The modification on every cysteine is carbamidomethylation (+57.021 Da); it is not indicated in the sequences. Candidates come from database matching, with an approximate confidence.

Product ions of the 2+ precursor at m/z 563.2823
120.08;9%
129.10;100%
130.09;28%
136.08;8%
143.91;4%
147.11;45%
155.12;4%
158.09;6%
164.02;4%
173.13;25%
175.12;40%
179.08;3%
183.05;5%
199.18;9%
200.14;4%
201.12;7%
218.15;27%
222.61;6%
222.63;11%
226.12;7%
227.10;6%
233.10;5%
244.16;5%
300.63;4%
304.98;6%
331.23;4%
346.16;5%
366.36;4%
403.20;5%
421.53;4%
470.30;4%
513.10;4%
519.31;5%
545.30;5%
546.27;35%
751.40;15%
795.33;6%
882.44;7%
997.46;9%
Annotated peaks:
129.10	y(1)-H2O
147.11	y(1)
130.09	y(1)-NH3
218.15	y(2)
751.40	y(7)
997.46	y(9)
226.12	b(2)-H2O
882.44	y(8)
201.12	y(2)-NH3
227.10	b(2)-NH3
795.33	b(7)
519.31	y(5)
200.14	y(2)-H2O
331.23	y(3)
Possible identities:
- KDMTMSTIAK, probability 99%
Formula: C46H84N12O16S2 | Mass error: -6.1 ppm | Intensity explained: 55% | Source protein: Tissue alpha-L-fucosidase (Fuca1, Q99LJ1)

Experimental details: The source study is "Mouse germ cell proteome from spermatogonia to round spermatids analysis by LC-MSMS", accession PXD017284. Sample from Mus musculus. Experimental condition: material: male germ cells; fraction: fraction 2. Digest: trypsin. MS2 spectra: HCD, acquired on Q Exactive HF.